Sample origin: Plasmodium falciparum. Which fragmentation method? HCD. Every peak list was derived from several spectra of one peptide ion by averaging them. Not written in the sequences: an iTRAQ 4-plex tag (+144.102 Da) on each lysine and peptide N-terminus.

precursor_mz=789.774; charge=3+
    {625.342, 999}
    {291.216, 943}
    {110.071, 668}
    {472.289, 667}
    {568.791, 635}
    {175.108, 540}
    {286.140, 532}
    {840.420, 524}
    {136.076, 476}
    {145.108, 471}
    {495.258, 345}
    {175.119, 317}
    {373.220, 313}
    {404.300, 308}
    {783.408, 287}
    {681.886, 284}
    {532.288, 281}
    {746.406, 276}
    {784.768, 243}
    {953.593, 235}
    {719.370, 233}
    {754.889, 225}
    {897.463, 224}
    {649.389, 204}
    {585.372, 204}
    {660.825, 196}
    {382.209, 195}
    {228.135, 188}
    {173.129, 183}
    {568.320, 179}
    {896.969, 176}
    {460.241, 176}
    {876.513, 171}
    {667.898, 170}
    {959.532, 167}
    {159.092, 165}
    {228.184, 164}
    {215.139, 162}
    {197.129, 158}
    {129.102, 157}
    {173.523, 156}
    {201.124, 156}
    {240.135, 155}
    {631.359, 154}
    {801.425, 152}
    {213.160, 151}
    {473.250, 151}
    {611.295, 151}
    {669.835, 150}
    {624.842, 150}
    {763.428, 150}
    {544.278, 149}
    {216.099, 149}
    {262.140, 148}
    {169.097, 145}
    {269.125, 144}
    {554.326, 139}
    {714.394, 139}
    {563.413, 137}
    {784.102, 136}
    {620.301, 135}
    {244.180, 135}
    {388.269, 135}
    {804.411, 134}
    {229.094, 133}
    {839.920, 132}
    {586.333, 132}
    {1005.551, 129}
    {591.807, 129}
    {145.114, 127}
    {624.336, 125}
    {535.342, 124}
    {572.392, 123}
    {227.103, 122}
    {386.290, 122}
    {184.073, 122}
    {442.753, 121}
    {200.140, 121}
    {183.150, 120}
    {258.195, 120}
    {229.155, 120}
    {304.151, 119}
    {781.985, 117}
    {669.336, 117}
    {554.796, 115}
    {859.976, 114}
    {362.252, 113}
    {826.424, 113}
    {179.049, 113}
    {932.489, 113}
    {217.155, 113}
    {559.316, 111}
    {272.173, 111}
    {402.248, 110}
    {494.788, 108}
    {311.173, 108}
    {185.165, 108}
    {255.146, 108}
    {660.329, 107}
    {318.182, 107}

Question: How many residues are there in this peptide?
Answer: It contains 17 residues.

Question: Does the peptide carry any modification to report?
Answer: No reportable modification.

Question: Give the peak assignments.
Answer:
b(9)^2+: 625.342
y(1): 291.216
intact tag: 145.108
y(2): 404.300
b(10)^2+: 681.886
b(11)^2+: 746.406
y(4): 649.389
b(8)^2+: 568.320
y(6): 876.513
y(5): 763.428
prec-NH3^3+: 784.102
b(1): 244.180
y(13)-NH3^2+: 839.920
y(7): 1005.551
y(3): 535.342
y(2)-H2O: 386.290
b(6)-NH3^2+: 442.753
b(13)^2+: 859.976
b(8)-H2O^2+: 559.316
b(7)^2+: 494.788

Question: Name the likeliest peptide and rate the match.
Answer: VVGKDNSFNLELNNMIK
ID confidence: 0.99